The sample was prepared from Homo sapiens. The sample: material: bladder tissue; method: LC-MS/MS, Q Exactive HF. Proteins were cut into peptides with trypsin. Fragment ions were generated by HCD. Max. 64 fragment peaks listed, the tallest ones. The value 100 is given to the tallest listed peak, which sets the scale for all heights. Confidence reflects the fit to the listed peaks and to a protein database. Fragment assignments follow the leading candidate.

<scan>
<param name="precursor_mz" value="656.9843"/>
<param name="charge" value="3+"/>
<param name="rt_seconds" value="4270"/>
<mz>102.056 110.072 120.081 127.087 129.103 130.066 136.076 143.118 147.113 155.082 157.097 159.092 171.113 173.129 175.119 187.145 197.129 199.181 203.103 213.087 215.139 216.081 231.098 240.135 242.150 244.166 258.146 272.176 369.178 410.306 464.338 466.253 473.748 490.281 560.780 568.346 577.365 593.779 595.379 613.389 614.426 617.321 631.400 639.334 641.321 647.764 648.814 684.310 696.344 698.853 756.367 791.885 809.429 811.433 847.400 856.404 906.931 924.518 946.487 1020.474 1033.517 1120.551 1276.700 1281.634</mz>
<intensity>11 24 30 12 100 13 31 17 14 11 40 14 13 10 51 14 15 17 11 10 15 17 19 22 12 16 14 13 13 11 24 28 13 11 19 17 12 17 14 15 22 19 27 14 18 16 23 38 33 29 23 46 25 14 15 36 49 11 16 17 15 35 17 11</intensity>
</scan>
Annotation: y1 (175.119), y4 (466.253), y6 (696.344), y7 (809.429), y8 (946.487), y8++ (473.748), y9 (1033.517), y10 (1120.551), y10++ (560.780), y11++ (617.321), y12++ (698.853), y13++ (756.367), y14++ (791.885), y15++ (856.404), y16++ (906.931), b1 (157.097), b2 (258.146), y15-H2O++ (847.400), b2-H2O (240.135), b3-H2O (369.178), a1 (129.103), GP-CO internal (127.087), GP internal (155.082), LT-CO internal (187.145), LT-H2O internal (197.129), TE-CO internal (203.103), TE-H2O internal (213.087), LT internal (215.139), TE internal (231.098), immonium E (102.056), immonium H (110.072), immonium Y (136.076)
Possible identities: {"[Carbamyl]-LTEADYLSSHLTEGPHR": 0.99}
Modified residues: carbamylation on the N-terminus | Calculated monoisotopic mass: 1967.9337 Da | Source protein: Tudor-interacting repair regulator protein (NUDT16L1, Q9BRJ7) | Residues: 91-107 | Precursor neutral mass: 1967.931 Da